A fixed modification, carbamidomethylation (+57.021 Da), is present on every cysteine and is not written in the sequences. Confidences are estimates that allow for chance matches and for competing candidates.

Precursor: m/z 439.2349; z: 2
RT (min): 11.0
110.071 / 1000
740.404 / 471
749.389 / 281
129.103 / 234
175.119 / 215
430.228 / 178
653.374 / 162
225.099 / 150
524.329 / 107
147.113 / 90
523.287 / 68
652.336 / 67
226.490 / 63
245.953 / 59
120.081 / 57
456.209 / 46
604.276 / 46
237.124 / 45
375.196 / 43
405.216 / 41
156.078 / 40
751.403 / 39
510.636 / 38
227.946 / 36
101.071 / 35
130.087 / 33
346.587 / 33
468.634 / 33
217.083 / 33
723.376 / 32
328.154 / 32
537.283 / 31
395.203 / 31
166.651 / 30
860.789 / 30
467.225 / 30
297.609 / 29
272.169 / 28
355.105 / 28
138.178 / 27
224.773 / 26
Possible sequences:
#1 HSEIHVR | near certain
Precursor error: -1.5 ppm
Intensity explained: 59%
Bonds covered: 6 of 6
Protein match: DNA replication licensing factor MCM2 (MCM2, P29469)
Organism: Saccharomyces cerevisiae
Precursor neutral mass: 876.455 Da
Peptide ends: one end was not made by the enzyme
Peak assignments:
  110.07 immonium H
  175.12 y1+
  217.08 internal-SE
  225.10 b2+
  430.23 p-H2O++
  467.23 b4+
  524.33 y4+
  604.28 b5+
  653.37 y5+
  723.38 y6-NH3+
  740.40 y6+

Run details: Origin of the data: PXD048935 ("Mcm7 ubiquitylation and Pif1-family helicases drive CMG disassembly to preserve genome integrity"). The material is from Saccharomyces cerevisiae. The sample: strain: W303 background; material: cell extract immunoprecipitate; time: mid S-phase; extract: IgG immunoprecipitation, gel lane cut into 40 slices. Cleaved with trypsin. Recorded on Orbitrap Exploris 480.